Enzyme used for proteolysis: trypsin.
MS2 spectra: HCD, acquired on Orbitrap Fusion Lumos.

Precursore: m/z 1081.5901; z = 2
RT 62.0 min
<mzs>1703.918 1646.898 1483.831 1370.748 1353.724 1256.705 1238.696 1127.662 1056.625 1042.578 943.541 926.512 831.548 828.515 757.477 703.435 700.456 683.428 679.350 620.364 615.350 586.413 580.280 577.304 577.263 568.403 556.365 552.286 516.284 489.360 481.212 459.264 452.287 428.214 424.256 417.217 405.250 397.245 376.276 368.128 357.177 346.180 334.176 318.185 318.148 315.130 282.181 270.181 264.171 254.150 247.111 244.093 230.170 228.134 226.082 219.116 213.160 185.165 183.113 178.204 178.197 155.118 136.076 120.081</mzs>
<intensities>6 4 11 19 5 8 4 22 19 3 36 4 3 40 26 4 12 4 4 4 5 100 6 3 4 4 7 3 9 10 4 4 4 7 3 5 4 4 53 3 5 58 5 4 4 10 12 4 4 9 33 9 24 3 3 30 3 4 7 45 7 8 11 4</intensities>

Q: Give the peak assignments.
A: 376.276 (y1 +K(tmt)), 489.360 (y2 +L), 586.413 (y3 +P), 700.456 (y4 +N), 757.477 (y5 +G), 828.515 (y6 +A), 943.541 (y7 +D), 1056.625 (y8 +I), 1127.662 (y9 +A), 1256.705 (y10 +E), 1370.748 (y11 +N), 1483.831 (y12 +I), 1646.898 (y13 +Y), 1703.918 (y14 +G), 247.111 (b2 +M(ox)V), 346.180 (b3 +V), 459.264 (b4 +L), 516.284 (b5 +G), 679.350 (b6 +Y), 568.403 (y3-H2O), 683.428 (y4-NH3), 926.512 (y7-NH3), 1238.696 (y10-H2O), 1353.724 (y11-NH3), 183.113 (b2-CH4SO), 282.181 (b3-CH4SO), 452.287 (b5-CH4SO), 615.350 (b6-CH4SO), 219.116 (a2), 318.185 (a3), 185.165 (internal-VL-CO), 213.160 (internal-VL), 226.082 (internal-NE-H2O), 228.134 (internal-IN), 244.093 (internal-NE), 270.181 (internal-VLG), 315.130 (internal-NEA), 334.176 (internal-LGY), 357.177 (internal-INE), 428.214 (internal-INEA), 136.076 (immonium Y), 230.170 (cleaved tag)

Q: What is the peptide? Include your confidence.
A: M(ox)VVLGYINEAIDAGNPLK(tmt)
Est. probability: 0.99

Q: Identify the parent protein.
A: Ras GTPase-activating-like protein IQGAP2 (Iqgap2, Q3UQ44), residues 454 to 471.